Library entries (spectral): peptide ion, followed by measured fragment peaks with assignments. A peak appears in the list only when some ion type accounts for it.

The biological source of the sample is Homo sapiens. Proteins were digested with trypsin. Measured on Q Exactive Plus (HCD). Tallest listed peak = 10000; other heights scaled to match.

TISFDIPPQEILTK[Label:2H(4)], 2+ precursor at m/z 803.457
    151.138   199 y1
    173.128   143 internal-IS-CO
    187.144   6411 a2
    197.129   235 b2-H2O
    201.124   488 internal-IS
    207.113   685 internal-SF-CO
    215.139   2356 b2
    226.119   131 internal-PQ
    235.108   615 internal-SF
    252.186   258 y2
    263.101   232 internal-FD
    284.161   772 b3-H2O
    302.172   817 b3
    323.171   206 internal-PPQ
    350.135   2778 internal-SFD
    365.269   216 y3
    431.227   210 b4-H2O
    452.215   665 internal-PPQE
    463.219   406 internal-ISFD
    465.285   719 y8++
    468.244   199 internal-PQEI
    478.354   194 y4
    546.257   886 b5-H2O
    564.267   947 b5
    565.298   1128 internal-PPQEI
    649.352   155 a6
    659.334   231 b6-H2O
    677.350   176 b6
    678.383   1159 internal-PPQEIL
    735.456   251 y6
    832.510   839 y7
    911.556   507 y8-H2O
    929.561   10000 y8
    1042.651   812 y9
    1157.676   744 y10
    1304.738   430 y11
    1391.775   1381 y12
Assignment confidence: 0.99